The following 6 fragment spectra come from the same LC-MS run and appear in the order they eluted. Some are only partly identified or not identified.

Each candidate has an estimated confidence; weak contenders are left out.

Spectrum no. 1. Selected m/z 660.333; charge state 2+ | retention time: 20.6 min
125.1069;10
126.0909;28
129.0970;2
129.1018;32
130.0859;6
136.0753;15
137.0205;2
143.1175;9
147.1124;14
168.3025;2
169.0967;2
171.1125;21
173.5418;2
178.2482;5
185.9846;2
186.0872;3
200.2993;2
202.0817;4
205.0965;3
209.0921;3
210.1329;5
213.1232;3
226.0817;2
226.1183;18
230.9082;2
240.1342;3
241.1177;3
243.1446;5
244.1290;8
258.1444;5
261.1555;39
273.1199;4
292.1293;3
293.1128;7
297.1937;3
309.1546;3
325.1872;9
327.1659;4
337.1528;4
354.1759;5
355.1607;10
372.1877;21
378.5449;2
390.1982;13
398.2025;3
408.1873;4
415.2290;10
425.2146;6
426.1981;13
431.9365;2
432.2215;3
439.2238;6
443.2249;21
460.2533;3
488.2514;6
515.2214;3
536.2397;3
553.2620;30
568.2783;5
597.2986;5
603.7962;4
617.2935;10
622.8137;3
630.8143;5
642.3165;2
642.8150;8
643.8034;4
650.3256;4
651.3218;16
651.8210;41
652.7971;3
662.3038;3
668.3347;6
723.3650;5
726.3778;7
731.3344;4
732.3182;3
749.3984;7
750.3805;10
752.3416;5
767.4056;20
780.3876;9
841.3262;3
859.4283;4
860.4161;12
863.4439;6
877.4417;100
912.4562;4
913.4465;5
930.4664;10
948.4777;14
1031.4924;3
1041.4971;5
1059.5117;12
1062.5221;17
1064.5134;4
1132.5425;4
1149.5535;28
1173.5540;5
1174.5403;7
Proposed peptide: [Acetyl]-KSNAPGAVYENK
Chance of being right: 0.90
Calculated mass: 1318.6517 Da | Bonds covered: 11 of 11 | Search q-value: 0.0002 | Order not shown by the fragments: none
Matched peaks: y_8 (877.4417), prec-NH3 2+ (651.8210), y_2 (261.1555), y_1-H2O (129.1018), y_4 (553.2620), y_11 (1149.5535), b_3 (372.1877), b_4 (443.2249), b_1 (171.1125), b_8 (767.4056), int APG (226.1183), y_10 (1062.5221), prec-H2O 2+ (651.3218), immonium Y (136.0753), y_9 (948.4777), y_1 (147.1124), b_4-NH3 (426.1981), y_3 (390.1982), b_10 (1059.5117), y_8-NH3 (860.4161), b_8-NH3 (750.3805), a_4 (415.2290), b_3-NH3 (355.1607), int PGAVYE (617.2935), b_9 (930.4664), int PGAV (325.1872), a_1 (143.1175), y_7 (780.3876), y_2-NH3 (244.1290), int YE (293.1128), b_8-H2O (749.3984), b_7 (668.3347), int PGAVY (488.2514), y_8 2+ (439.2238), y_1-NH3 (130.0859), b_4-H2O (425.2146), b_6 (597.2986), b_3-H2O (354.1759), b_10-H2O (1041.4971), y_6 (723.3650), b_11 (1173.5540), b_2 (258.1444), y_2-H2O (243.1446), b_9-NH3 (913.4465), y_8-H2O (859.4283), b_9-H2O (912.4562), b_7-H2O (650.3256), int SN (202.0817), int SNA (273.1199), int NA (186.0872), b_2-NH3 (241.1177), y_4-NH3 (536.2397), b_2-H2O (240.1342), int AP (169.0967)

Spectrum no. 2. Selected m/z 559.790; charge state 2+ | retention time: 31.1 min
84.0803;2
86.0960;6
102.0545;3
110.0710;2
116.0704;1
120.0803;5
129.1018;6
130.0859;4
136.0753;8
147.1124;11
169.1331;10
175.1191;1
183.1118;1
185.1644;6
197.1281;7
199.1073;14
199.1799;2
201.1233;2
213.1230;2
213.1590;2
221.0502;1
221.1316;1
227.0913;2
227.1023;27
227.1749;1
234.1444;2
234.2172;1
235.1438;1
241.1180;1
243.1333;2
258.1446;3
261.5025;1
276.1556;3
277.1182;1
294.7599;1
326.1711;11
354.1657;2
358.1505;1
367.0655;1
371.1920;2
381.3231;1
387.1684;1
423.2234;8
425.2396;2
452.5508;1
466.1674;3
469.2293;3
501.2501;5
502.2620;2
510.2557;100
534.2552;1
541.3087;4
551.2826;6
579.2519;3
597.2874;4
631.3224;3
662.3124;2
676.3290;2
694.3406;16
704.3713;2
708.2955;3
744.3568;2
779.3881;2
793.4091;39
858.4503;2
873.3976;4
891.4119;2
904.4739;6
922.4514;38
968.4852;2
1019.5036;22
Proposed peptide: VPEVE[Methyl]QFEK
Chance of being right: 0.90
Calculated mass: 1117.5655 Da | Bonds covered: 8 of 8 | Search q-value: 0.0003 | Order not shown by the fragments: none
Matched peaks: y_8 2+ (510.2557), y_6 (793.4091), y_7 (922.4514), int PE (227.1023), y_8 (1019.5036), y_5 (694.3406), int PE-CO (199.1073), b_3 (326.1711), y_1 (147.1124), a_2 (169.1331), y_3 (423.2234), b_2 (197.1281), y_1-H2O (129.1018), y_4 (551.2826), y_8-H2O 2+ (501.2501), immonium F (120.0803), y_1-NH3 (130.0859), int PEVE[Methyl]Q (597.2874), immonium E (102.0545), y_2-H2O (258.1446), y_2 (276.1556), int PEVE[Methyl] (469.2293), int VE[Methyl]Q (371.1920), int VE[Methyl] (243.1333), int PEVE[Methyl]QF (744.3568), y_5-H2O (676.3290), b_4 (425.2396), immonium K-NH3 (84.0803), int FE (277.1182), y_4-NH3 (534.2552)

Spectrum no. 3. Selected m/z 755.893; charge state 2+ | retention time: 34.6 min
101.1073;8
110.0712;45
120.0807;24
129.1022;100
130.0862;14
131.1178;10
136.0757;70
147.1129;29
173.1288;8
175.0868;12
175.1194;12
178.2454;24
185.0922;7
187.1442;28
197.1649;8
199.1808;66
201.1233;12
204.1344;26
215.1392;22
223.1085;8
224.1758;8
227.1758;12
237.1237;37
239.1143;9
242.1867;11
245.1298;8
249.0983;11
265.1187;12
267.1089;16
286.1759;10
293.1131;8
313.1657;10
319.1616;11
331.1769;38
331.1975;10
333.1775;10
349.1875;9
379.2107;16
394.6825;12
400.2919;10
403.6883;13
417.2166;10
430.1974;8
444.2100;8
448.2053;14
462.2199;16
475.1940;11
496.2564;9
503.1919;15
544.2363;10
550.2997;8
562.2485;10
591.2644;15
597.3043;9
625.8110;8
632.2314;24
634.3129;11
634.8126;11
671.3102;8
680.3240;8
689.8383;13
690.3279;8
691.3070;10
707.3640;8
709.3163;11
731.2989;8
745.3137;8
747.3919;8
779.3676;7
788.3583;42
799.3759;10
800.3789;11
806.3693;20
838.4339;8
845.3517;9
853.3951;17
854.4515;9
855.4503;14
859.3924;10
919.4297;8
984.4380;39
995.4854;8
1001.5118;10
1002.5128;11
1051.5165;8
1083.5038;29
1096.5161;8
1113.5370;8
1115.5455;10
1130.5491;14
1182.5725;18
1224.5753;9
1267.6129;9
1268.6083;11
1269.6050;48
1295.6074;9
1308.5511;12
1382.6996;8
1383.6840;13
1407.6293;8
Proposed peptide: KLSVVMVYEE[Methyl]DGK
Chance of being right: 0.50
Could also be: KLSVVMVYE[Methyl]EDGK, 0.20; KLSVVMVYEED[Methyl]GK, 0.15
Same sequence; the site is what is uncertain.
Matched peaks under the best match: y_1-H2O (129.1022), immonium Y (136.0757), y_11 (1269.6050), y_8 (984.4380), y_9 (1083.5038), y_1 (147.1129), y_2 (204.1344), y_10 (1182.5725), y_7 (853.3951), y_4 (462.2199), y_5 (591.2644), y_1-NH3 (130.0862), y_3 (319.1616), b_2 (242.1867), int SVV (286.1759), int SVVM (417.2166), y_4-H2O (444.2100), y_12 (1382.6996), b_2-H2O (224.1758), a_1 (101.1073)

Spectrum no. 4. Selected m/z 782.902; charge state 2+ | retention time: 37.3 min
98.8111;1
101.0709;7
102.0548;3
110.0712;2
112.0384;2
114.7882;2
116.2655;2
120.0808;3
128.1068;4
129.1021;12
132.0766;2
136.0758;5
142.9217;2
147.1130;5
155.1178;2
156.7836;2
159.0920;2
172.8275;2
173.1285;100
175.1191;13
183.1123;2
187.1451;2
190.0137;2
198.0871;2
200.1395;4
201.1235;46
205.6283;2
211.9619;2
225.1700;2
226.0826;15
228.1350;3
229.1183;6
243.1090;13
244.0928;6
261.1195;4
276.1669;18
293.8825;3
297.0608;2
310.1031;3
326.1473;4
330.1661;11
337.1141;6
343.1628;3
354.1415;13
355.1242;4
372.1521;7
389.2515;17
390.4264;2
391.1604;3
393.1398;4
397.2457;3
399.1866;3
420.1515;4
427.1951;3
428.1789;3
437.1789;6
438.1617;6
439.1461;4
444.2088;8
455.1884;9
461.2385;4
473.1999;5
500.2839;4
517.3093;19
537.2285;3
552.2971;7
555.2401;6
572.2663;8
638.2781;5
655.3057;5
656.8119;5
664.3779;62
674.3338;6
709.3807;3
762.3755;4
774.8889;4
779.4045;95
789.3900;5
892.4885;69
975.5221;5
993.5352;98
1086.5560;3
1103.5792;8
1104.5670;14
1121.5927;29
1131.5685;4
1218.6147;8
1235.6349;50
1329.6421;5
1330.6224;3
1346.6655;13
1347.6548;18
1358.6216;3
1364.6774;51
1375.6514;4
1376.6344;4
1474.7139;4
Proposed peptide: unidentified

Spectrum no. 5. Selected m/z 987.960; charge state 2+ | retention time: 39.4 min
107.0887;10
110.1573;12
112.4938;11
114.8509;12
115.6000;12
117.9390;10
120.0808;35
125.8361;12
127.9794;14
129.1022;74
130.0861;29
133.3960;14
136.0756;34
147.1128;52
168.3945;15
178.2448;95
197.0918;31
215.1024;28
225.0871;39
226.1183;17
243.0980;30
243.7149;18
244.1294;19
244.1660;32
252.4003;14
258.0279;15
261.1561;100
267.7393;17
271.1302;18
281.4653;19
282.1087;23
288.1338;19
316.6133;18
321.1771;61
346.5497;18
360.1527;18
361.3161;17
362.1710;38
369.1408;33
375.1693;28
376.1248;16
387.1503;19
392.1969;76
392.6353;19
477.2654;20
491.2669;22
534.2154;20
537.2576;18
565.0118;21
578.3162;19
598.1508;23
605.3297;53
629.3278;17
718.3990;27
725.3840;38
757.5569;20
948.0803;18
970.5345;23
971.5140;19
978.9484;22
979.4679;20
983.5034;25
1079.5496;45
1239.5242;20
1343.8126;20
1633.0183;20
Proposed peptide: [Acetyl]-EAGSFDTDKTYNLVMNK
Chance of being right: 0.65
Could also be: other, 0.35
Matched peaks: y_2 (261.1561), y_3 (392.1969), y_1-H2O (129.1022), y_1 (147.1128), b_2-H2O (225.0871), immonium F (120.0808), immonium Y (136.0756), b_4-H2O (369.1408), b_2 (243.0980), y_1-NH3 (130.0861), a_2 (215.1024), y_3-NH3 (375.1693), y_6 (718.3990), b_3-H2O (282.1087), prec-H2O 2+ (978.9484), y_4 (491.2669), b_11-H2O (1239.5242), b_5 (534.2154), y_2-NH3 (244.1294), b_4 (387.1503)

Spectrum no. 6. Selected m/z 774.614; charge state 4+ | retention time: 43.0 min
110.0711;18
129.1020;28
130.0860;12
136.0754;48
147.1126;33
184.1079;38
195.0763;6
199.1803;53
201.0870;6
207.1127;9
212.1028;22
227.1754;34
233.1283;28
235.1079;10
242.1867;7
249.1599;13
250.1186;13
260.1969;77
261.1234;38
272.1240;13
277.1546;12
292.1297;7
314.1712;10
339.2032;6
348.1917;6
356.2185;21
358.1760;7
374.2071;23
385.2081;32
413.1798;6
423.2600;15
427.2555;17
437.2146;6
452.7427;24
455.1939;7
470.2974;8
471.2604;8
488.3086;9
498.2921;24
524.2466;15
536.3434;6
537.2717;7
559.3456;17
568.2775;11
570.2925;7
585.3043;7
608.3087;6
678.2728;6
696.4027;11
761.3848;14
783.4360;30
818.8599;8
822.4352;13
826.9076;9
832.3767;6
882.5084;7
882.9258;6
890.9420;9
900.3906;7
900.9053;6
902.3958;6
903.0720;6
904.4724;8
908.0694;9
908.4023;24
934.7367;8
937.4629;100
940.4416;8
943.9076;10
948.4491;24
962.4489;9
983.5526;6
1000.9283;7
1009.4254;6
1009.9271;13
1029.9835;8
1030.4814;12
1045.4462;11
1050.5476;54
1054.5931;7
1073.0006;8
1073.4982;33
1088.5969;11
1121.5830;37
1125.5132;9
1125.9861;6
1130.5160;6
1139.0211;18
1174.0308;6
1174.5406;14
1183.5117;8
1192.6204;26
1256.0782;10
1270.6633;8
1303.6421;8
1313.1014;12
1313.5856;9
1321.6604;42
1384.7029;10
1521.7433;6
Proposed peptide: NPPYLYAMSYN[Deamidated]QMHNSEATVSHALDIK
Chance of being right: 0.90
Could also be: NPPYLYAMSYNQ[Deamidated]MHNSEATVSHALDIK, 0.05
Same sequence; the site is what is uncertain.
Calculated mass: 3094.4165 Da | Bonds covered: 21 of 26 | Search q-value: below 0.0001 | Order not shown by the fragments: N1-P2, P3-L5, S16-E17, L24-D25
Matched peaks under the best match: y_2 (260.1969), immonium Y (136.0754), a_2 (184.1079), y_19 2+ (1073.4982), y_1 (147.1126), y_7 (783.4360), y_1-H2O (129.1020), y_17 2+ (948.4491), int PYL (374.2071), b_2 (212.1028), immonium H (110.0711), y_20 2+ (1139.0211), y_5 (559.3456), y_21 2+ (1174.5406), y_14 2+ (761.3848), y_18 2+ isotope (1030.4814), y_1-NH3 (130.0860), b_5-NH3 (568.2775), y_6 (696.4027), y_13 (1384.7029), y_22 2+ (1256.0782), y_4 (488.3086), y_16 2+ (890.9420), y_15 2+ (826.9076), y_18 2+ (1029.9835), y_12 (1270.6633), int PPYL (471.2604), b_10-NH3 (1183.5117), y_4-H2O (470.2974), b_4-NH3 (455.1939), int PPY (358.1760), y_10 (1054.5931), y_2-H2O (242.1867), b_3-NH3 (292.1297), y_8 (882.5084), int PYLY (537.2717), b_5 (585.3043), int PYLYA (608.3087), b_2-NH3 (195.0763), y_9 (983.5526), int HALD (437.2146), y_20-NH3 2+ (1130.5160), int LYA (348.1917)

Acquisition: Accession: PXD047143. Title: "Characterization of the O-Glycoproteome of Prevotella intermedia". The sample material stems from Prevotella intermedia ATCC 25611 = DSM 20706. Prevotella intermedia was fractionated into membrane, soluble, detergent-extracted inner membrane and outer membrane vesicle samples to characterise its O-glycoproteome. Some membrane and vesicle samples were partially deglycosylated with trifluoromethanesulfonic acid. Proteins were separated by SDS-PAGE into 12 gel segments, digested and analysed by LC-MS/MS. Recorded for this sample: strain: ATCC 25611. Proteins were cut into peptides with trypsin. Measurements were performed with Orbitrap Fusion Lumos as the instrument.